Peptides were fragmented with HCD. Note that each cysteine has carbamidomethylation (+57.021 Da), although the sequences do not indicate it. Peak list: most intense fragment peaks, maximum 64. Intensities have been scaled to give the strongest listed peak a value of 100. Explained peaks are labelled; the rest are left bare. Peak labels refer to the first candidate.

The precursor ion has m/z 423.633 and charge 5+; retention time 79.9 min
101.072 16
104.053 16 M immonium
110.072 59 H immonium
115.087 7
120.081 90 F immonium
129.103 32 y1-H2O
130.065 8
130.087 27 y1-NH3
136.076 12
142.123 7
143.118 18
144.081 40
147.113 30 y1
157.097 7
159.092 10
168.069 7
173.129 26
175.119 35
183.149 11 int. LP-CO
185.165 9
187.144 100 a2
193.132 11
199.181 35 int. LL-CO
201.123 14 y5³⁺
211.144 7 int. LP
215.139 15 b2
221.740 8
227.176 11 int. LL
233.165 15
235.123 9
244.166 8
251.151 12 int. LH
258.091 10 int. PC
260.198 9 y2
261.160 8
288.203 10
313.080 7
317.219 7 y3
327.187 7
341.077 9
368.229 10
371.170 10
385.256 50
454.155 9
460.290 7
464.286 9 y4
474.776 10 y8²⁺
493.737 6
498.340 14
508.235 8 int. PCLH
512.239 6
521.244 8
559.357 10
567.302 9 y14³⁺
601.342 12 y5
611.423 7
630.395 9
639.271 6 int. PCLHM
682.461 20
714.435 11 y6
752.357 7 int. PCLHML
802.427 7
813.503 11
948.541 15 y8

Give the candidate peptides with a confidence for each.
TLLSPCLHMLPHLHFGLK (confidence 99%)